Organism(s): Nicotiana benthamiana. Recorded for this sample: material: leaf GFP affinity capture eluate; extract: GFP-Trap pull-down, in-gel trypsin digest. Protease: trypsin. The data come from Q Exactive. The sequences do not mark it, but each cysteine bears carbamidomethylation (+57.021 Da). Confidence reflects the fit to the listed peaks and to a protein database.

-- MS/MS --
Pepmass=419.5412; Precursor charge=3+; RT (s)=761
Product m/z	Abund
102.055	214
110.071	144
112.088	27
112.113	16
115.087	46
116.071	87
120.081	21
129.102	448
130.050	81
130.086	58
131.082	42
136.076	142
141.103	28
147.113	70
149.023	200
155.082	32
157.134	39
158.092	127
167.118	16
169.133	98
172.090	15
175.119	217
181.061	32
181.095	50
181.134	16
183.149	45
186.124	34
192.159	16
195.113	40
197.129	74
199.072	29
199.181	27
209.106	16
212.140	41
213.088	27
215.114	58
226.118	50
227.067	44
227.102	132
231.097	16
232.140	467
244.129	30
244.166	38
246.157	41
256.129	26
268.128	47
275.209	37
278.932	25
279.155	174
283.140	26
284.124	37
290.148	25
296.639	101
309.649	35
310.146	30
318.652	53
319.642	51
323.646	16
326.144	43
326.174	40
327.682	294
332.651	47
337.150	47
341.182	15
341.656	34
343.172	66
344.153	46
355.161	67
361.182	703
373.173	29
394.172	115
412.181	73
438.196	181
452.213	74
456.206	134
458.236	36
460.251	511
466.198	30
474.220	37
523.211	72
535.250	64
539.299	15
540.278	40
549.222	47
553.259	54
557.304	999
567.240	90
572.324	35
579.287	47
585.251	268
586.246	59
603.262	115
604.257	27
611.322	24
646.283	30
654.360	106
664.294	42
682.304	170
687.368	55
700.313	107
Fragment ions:
* 175.12 = y(1) +R
* 232.14 = y(2) +G
* 361.18 = y(3) +E
* 181.10 = y(3)++
* 460.25 = y(4) +V
* 557.30 = y(5) +P
* 279.16 = y(5)++
* 654.36 = y(6) +P
* 327.68 = y(6)++
* 373.17 = b(3) +EDK
* 474.22 = b(4) +T
* 603.26 = b(5) +E
* 700.31 = b(6) +P
* 158.09 = y(1)-NH3
* 215.11 = y(2)-NH3
* 343.17 = y(3)-H2O
* 344.15 = y(3)-NH3
* 172.09 = y(3)-H2O++
* 540.28 = y(5)-NH3
* 227.07 = b(2)-H2O
* 355.16 = b(3)-H2O
* 456.21 = b(4)-H2O
* 585.25 = b(5)-H2O
* 682.30 = b(6)-H2O
* 341.66 = b(6)-H2O++
* 102.06 = a(1)
* 167.12 = internal PP-CO
* 169.13 = internal PV-CO
* 195.11 = internal PP
* 197.13 = internal PV
* 213.09 = internal TE-H2O
* 227.10 = internal EP
* 231.10 = internal TE
* 244.13 = internal DK
* 326.17 = internal PVE
* 112.09 = imm(R-NH3)
Peptide candidates:
#1 EDKTEPPVEGR 0.99
PTMs: none
Elemental formula: C52H85N15O21
Calculated mass: 1255.6044 Da
Matched intensity: 60%
Backbone bonds with an ion: 8 of 10
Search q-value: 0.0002